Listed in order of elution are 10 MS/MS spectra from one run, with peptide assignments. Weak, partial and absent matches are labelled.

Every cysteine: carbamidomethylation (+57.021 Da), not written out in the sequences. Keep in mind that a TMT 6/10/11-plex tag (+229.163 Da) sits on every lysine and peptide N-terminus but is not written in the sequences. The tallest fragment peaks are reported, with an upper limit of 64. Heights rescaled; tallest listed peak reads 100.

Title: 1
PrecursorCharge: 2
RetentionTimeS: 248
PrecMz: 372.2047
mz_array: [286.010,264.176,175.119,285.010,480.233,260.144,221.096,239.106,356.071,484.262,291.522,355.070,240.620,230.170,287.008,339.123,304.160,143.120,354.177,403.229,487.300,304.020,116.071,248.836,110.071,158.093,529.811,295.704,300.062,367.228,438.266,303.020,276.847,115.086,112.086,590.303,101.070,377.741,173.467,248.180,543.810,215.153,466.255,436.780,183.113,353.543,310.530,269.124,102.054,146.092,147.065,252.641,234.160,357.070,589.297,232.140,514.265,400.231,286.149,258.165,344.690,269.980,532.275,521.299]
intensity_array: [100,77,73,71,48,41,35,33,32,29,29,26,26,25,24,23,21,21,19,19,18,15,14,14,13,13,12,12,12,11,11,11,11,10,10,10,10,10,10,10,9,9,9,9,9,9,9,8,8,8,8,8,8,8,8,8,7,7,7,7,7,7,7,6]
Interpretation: unknown

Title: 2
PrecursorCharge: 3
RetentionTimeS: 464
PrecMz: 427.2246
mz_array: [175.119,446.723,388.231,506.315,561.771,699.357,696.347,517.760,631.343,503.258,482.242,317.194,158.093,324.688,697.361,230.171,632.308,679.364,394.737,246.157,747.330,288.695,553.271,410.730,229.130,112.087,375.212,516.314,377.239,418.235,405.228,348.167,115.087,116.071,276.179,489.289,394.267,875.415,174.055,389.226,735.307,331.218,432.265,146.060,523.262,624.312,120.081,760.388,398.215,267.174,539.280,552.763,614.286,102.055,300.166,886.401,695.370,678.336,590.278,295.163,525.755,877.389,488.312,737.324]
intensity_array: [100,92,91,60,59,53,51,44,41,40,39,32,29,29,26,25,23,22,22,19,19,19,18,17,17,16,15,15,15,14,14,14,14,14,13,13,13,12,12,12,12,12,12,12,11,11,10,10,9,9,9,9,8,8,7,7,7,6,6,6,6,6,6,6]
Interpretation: FRDEDAAAR, probability 0.99
Peak labels: {"175.12": "y(1)", "246.16": "y(2)", "317.19": "y(3)", "388.23": "y(4)", "503.26": "y(5)", "747.33": "y(7)", "377.24": "b(1)", "267.17": "b(2)^2", "324.69": "b(3)^2", "446.72": "b(5)^2", "482.24": "b(6)^2", "517.76": "b(7)^2", "158.09": "y(1)-17", "229.13": "y(2)-17", "300.17": "y(3)-17", "614.29": "y(6)-18", "886.40": "y(8)-17", "516.31": "b(2)-17", "631.34": "b(3)-17", "760.39": "b(4)-17", "875.42": "b(5)-17", "102.06": "E immonium", "112.09": "R-17 immonium", "120.08": "F immonium", "230.17": "whole tag"}

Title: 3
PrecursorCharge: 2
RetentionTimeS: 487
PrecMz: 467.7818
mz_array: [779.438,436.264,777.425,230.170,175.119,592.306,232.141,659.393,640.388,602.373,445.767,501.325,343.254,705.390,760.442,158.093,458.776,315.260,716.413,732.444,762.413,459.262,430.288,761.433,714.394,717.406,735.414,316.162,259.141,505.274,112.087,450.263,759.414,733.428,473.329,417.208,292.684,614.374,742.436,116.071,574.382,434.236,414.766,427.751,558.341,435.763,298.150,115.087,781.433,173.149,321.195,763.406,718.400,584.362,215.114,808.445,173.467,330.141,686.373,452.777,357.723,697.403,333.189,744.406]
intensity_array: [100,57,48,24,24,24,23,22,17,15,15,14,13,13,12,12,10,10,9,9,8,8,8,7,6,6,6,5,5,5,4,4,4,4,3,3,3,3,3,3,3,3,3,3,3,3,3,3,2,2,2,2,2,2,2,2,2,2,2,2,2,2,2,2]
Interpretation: LSATGTR, probability 0.90
Peak labels: {"175.12": "y(1)", "333.19": "y(3)", "434.24": "y(4)", "505.27": "y(5)", "592.31": "y(6)", "343.25": "b(1)", "430.29": "b(2)", "501.33": "b(3)", "602.37": "b(4)", "659.39": "b(5)", "760.44": "b(6)", "158.09": "y(1)-17", "259.14": "y(2)-17", "316.16": "y(3)-17", "417.21": "y(4)-17", "584.36": "b(4)-18", "742.44": "b(6)-18", "315.26": "a(1)", "473.33": "a(3)", "574.38": "a(4)", "732.44": "a(6)", "458.78": "precursor-18^2", "112.09": "R-17 immonium", "230.17": "whole tag"}

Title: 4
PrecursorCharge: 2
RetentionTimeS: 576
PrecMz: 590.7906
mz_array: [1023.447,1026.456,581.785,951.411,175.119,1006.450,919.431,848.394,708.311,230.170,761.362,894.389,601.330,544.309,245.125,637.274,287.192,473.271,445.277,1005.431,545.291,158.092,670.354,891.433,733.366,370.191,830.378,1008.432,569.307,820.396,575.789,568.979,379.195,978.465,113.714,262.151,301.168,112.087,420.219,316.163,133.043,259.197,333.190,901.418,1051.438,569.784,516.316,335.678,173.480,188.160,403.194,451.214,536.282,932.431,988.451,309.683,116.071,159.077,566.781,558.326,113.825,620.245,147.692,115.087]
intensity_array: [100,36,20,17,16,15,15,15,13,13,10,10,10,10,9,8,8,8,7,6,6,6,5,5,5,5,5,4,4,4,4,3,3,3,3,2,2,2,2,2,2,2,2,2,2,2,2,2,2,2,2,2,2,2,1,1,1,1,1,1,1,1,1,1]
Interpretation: GWAGCSASR, probability 0.99
Peak labels: {"175.12": "y(1)", "262.15": "y(2)", "333.19": "y(3)", "420.22": "y(4)", "637.27": "y(6)", "708.31": "y(7)", "894.39": "y(8)", "287.19": "b(1)", "473.27": "b(2)", "544.31": "b(3)", "601.33": "b(4)", "761.36": "b(5)", "848.39": "b(6)", "919.43": "b(7)", "158.09": "y(1)-17", "245.13": "y(2)-17", "316.16": "y(3)-17", "403.19": "y(4)-17", "620.25": "y(6)-17", "830.38": "b(6)-18", "901.42": "b(7)-18", "988.45": "b(8)-18", "259.20": "a(1)", "445.28": "a(2)", "516.32": "a(3)", "733.37": "a(5)", "820.40": "a(6)", "891.43": "a(7)", "581.79": "precursor-18^2", "159.08": "int(SA)", "112.09": "R-17 immonium", "133.04": "C(cam) immonium", "230.17": "whole tag"}

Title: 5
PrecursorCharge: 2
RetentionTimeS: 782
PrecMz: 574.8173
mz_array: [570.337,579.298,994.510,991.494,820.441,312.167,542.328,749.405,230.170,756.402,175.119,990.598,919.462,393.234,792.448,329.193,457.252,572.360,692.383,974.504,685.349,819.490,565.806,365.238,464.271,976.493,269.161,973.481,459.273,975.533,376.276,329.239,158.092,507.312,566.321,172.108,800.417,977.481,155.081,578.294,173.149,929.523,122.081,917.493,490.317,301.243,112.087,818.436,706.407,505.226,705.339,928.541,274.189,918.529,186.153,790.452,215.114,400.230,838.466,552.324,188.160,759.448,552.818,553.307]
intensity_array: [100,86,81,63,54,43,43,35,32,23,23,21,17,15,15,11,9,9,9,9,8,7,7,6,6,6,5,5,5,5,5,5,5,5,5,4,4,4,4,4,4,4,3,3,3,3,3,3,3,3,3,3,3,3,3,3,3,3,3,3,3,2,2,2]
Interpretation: YADIGAPGR, probability 0.99
Peak labels: {"175.12": "y(1)", "329.19": "y(3)", "400.23": "y(4)", "457.25": "y(5)", "570.34": "y(6)", "756.40": "y(8)", "393.23": "b(1)", "464.27": "b(2)", "579.30": "b(3)", "692.38": "b(4)", "749.41": "b(5)", "820.44": "b(6)", "917.49": "b(7)", "158.09": "y(1)-17", "215.11": "y(2)-17", "312.17": "y(3)-17", "553.31": "y(6)-17", "365.24": "a(1)", "792.45": "a(6)", "565.81": "precursor-18^2", "155.08": "int(PG)", "112.09": "R-17 immonium", "230.17": "whole tag"}

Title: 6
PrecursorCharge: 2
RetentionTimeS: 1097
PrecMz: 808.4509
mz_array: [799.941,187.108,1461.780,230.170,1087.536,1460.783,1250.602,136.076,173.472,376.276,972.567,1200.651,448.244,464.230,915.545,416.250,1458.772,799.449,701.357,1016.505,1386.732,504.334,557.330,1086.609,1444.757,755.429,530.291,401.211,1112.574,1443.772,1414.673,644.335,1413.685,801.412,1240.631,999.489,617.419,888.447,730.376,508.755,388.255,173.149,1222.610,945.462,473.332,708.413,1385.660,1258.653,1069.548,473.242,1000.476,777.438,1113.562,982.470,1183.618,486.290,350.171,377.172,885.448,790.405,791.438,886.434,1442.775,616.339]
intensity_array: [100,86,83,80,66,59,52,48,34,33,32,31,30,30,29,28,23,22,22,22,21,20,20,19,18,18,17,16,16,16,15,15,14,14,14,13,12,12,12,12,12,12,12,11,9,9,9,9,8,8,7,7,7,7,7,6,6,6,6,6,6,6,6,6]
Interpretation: WNNGPSNLQK, probability 0.98
Peak labels: {"376.28": "y(1)", "504.33": "y(2)", "617.42": "y(3)", "915.55": "y(6)", "972.57": "y(7)", "1086.61": "y(8)", "1200.65": "y(9)", "416.25": "b(1)", "530.29": "b(2)", "644.34": "b(3)", "701.36": "b(4)", "885.45": "b(6)", "999.49": "b(7)", "1112.57": "b(8)", "1240.63": "b(9)", "1183.62": "y(9)-17", "1222.61": "b(9)-18", "388.26": "a(1)", "616.34": "a(3)", "799.45": "precursor-18^2", "799.94": "precursor-17^2", "230.17": "whole tag"}

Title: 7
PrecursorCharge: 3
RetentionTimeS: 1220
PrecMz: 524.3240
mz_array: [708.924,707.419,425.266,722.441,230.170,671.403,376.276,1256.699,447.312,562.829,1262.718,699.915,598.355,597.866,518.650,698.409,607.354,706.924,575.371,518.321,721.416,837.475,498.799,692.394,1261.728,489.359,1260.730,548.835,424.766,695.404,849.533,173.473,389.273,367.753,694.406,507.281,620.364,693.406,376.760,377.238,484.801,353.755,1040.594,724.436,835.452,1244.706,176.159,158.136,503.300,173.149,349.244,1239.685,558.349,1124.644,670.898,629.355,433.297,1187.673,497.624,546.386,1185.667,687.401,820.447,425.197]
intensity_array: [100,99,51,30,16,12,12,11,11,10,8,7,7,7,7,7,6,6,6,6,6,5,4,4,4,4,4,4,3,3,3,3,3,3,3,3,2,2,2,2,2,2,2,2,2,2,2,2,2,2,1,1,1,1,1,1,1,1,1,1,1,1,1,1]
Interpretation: FKDFQAK, probability 0.95
Peak labels: {"376.28": "y(1)", "447.31": "y(2)", "575.37": "y(3)", "722.44": "y(4)", "837.48": "y(5)", "597.87": "y(6)^2", "377.24": "b(1)", "367.75": "b(2)^2", "425.27": "b(3)^2", "498.80": "b(4)^2", "1124.64": "b(5)", "562.83": "b(5)^2", "558.35": "y(3)-17", "820.45": "y(5)-17", "349.24": "a(1)", "518.32": "precursor-18^3", "518.65": "precursor-17^3", "620.36": "int(KDF)", "230.17": "whole tag"}

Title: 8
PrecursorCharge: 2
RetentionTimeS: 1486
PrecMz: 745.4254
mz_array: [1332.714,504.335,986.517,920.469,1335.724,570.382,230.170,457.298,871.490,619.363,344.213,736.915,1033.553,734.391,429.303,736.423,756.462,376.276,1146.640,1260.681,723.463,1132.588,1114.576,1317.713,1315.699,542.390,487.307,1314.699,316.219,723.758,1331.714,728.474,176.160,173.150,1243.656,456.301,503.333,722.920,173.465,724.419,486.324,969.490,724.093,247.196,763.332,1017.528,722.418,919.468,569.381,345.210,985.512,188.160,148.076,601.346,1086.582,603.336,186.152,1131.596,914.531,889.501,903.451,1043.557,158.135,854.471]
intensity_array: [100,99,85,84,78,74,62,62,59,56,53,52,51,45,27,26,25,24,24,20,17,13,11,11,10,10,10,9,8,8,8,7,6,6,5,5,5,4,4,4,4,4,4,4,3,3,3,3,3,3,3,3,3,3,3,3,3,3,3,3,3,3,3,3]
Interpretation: NLLWDDQK, probability 0.99
Peak labels: {"376.28": "y(1)", "504.34": "y(2)", "619.36": "y(3)", "734.39": "y(4)", "920.47": "y(5)", "1033.55": "y(6)", "1146.64": "y(7)", "344.21": "b(1)", "457.30": "b(2)", "570.38": "b(3)", "756.46": "b(4)", "871.49": "b(5)", "986.52": "b(6)", "1114.58": "b(7)", "486.32": "y(2)-18", "487.31": "y(2)-17", "601.35": "y(3)-18", "903.45": "y(5)-17", "969.49": "b(6)-17", "316.22": "a(1)", "429.30": "a(2)", "542.39": "a(3)", "1086.58": "a(7)", "736.42": "precursor-18^2", "736.92": "precursor-17^2", "230.17": "whole tag"}

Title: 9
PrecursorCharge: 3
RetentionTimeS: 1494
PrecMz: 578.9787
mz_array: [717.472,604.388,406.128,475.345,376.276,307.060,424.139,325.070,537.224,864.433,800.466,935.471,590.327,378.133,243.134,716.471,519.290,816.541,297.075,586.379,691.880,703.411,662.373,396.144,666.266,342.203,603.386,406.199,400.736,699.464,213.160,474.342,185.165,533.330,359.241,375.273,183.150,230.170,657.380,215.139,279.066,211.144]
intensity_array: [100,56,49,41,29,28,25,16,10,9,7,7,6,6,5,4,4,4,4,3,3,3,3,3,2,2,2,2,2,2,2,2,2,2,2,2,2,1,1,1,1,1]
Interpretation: FVGESDAPLALSSGR, probability 0.90
Peak labels: {"519.29": "y(5)", "590.33": "y(6)", "703.41": "y(7)", "800.47": "y(8)", "400.74": "y(8)^2", "533.33": "b(3)", "662.37": "b(4)", "864.43": "b(6)", "935.47": "b(7)", "230.17": "whole tag"}

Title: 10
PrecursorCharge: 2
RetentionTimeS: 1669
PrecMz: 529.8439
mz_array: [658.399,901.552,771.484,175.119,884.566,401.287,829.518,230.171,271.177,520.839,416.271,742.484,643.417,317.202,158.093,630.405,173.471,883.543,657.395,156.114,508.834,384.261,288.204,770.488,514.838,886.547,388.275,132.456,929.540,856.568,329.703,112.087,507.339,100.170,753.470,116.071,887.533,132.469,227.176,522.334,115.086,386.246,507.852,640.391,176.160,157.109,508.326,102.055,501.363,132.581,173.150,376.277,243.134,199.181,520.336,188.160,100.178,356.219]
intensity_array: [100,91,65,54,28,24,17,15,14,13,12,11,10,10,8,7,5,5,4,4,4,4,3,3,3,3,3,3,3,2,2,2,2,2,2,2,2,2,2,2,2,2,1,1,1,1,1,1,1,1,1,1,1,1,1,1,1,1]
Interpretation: SVLEILR, probability 0.75 or something unlisted, probability 0.25
Peak labels: {"175.12": "y(1)", "288.20": "y(2)", "401.29": "y(3)", "643.42": "y(5)", "742.48": "y(6)", "317.20": "b(1)", "416.27": "b(2)", "658.40": "b(4)", "771.48": "b(5)", "884.57": "b(6)", "157.11": "y(1)-18", "158.09": "y(1)-17", "271.18": "y(2)-17", "384.26": "y(3)-17", "640.39": "b(4)-18", "753.47": "b(5)-18", "388.28": "a(2)", "501.36": "a(3)", "630.41": "a(4)", "856.57": "a(6)", "520.84": "precursor-18^2", "199.18": "int(IL-28)", "227.18": "int(IL)", "243.13": "int(LE)", "356.22": "int(LEI)", "102.06": "E immonium", "112.09": "R-17 immonium", "230.17": "whole tag"}

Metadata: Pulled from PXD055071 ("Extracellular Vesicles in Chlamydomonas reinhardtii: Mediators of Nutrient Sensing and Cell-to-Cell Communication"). Organism(s): Chlamydomonas reinhardtii. Experimental condition: material: extracellular vesicles from culture medium. Protein digestion was performed with trypsin. Instrument used: Orbitrap Fusion. Fragmentation used: HCD.